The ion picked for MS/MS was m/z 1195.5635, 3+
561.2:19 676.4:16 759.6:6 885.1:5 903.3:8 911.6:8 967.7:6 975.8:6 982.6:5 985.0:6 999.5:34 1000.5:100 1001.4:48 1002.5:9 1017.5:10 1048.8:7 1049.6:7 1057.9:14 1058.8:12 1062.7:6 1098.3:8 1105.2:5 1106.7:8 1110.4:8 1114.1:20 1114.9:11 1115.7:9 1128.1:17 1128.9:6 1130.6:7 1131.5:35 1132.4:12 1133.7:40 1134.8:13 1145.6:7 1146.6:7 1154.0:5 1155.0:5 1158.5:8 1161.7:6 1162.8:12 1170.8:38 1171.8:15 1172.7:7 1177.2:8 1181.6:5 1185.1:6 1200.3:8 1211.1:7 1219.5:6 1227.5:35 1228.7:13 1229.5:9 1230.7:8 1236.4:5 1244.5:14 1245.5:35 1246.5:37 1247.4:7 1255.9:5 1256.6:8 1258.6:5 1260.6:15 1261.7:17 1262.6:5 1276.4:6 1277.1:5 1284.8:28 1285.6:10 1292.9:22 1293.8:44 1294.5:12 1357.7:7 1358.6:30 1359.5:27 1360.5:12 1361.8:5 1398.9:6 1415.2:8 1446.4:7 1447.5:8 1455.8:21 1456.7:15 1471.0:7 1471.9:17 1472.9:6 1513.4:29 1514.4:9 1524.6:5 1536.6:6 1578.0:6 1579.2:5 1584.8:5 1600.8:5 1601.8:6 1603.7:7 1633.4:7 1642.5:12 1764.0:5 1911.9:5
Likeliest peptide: ADAQQNKFNKDQQSAFYEILNMPNLN[Deamidated]EEQR
Assignment confidence: likely, 75%
Lower-ranked matches: ADAQQNKFNKDQQSAFYEILNMPN[Deamidated]LNEEQR (unlikely, 15%); ADAQQNKFNKDQQSAFYEILNMPNLNEEQ[Deamidated]R (unlikely, 5%)
Neutral mass: 3583.669 Da
Assigned peaks, taking the likeliest candidate:
* 561.2 = y4
* 676.4 = y5
* 1000.5 = y8
* 1131.5 = y9
* 1245.5 = y10
* 1358.6 = y11
* 1600.8 = y13
* 1764.0 = y14
* 1284.8 = y21++
* 1415.2 = y23++
* 1133.7 = y28+++
* 1017.5 = b9
* 1145.6 = b10
* 1260.6 = b11
* 1603.7 = b14
* 911.6 = b16++
* 1057.9 = b18++
* 1114.1 = b19++
* 1170.8 = b20++
* 1227.5 = b21++
* 1292.9 = b22++
* 1154.0 = y19-H2O++
* 999.5 = b9-H2O
* 903.3 = y7 or b8
* 1001.4 = y8 13C
* 1132.4 = y9 13C
* 1146.6 = b10 13C
* 1359.5 = y11 13C
* 1601.8 = y13 13C

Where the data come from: The sample was obtained from Homo sapiens. Recorded for this sample: material: breast cancer cell line chromatin; extract: chromatin immunoprecipitation (RIME). The proteins had been digested by trypsin. Instrument: LTQ Orbitrap Velos; fragmentation: CID. MS2 resolution: low (0.5 m/z tolerance).